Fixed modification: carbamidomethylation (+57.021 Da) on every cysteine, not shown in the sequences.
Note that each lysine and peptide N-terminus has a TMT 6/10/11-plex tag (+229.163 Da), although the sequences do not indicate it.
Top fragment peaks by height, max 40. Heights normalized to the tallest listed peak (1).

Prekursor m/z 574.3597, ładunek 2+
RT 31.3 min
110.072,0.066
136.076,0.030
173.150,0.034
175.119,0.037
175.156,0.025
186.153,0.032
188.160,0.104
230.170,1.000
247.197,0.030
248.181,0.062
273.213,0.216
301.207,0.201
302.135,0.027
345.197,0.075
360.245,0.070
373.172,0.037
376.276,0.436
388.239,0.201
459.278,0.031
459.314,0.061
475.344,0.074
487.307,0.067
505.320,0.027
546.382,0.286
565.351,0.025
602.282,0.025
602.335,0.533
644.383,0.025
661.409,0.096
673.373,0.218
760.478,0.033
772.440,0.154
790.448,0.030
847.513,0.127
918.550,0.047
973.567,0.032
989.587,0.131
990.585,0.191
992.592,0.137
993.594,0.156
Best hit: ASVDAVK
Confidence in the match: high
Mods: only the fixed ones | Chemical formula: C45[13C]8H92N10[15N]2O15 | Calculated monoisotopic mass: 1146.7014 Da | Explained intensity: 75% | Cleavages seen: 6 of 6 | Protein: Collagen alpha-1(VI) chain (Col6a1, Q04857) | Neutral mass: 1146.705 Da
Assignments: y1+ 376.28 | y2+ 475.34 | y3+ 546.38 | y4+ 661.41 | y5+ 760.48 | y6+ 847.51 | b1+ 301.21 | b2+ 388.24 | b3+ 487.31 | b4+ 602.34 | b5+ 673.37 | b6+ 772.44 | y4-NH3+ 644.38 | a1+ 273.21 | a2+ 360.25 | a3+ 459.31 | prec-H2O++ 565.35 | internal-SVD 302.14 | internal-SVDA 373.17 | intact tag 230.17

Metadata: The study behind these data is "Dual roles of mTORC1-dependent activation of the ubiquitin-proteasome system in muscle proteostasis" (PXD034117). The biological source of the sample is Mus musculus. Proteins were digested with trypsin. Instrument = Q Exactive HF.